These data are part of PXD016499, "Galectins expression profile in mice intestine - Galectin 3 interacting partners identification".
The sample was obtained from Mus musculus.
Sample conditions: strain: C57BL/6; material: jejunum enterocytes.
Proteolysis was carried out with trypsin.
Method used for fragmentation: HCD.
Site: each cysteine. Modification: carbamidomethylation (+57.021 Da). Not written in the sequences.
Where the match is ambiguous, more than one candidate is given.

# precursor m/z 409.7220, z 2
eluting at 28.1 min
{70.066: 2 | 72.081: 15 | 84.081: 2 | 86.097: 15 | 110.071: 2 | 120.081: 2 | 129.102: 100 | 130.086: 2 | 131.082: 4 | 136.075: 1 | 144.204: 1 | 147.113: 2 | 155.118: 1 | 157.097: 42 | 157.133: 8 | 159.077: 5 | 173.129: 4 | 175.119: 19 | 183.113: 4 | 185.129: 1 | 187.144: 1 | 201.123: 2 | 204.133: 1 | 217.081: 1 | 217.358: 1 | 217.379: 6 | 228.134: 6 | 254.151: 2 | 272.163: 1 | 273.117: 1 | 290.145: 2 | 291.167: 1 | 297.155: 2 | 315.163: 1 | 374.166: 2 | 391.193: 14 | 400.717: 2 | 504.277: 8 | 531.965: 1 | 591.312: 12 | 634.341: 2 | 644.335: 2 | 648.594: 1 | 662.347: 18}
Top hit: GVASITDR, probability 99%
Precursor mass error: +0.1 ppm; Intensity explained: 87%; Bond coverage: 6 of 7; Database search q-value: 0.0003; Source protein: Lactase/phlorizin hydrolase (Lct, F8VPT3); Order taken from the database: G1-V2
Assignments:
  175.119 y1
  290.145 y2
  391.193 y3
  504.277 y4
  591.312 y5
  662.347 y6
  157.097 b2
  228.134 b3
  315.163 b4
  273.117 y2-NH3
  374.166 y3-NH3
  297.155 b4-H2O
  129.102 a2
  400.717 p-H2O++
  131.082 AS-CO internal
  159.077 AS internal
  173.129 SI-CO internal
  183.113 SI-H2O internal
  201.123 SI internal
  217.081 TD internal
  72.081 immonium V
  86.097 immonium L/I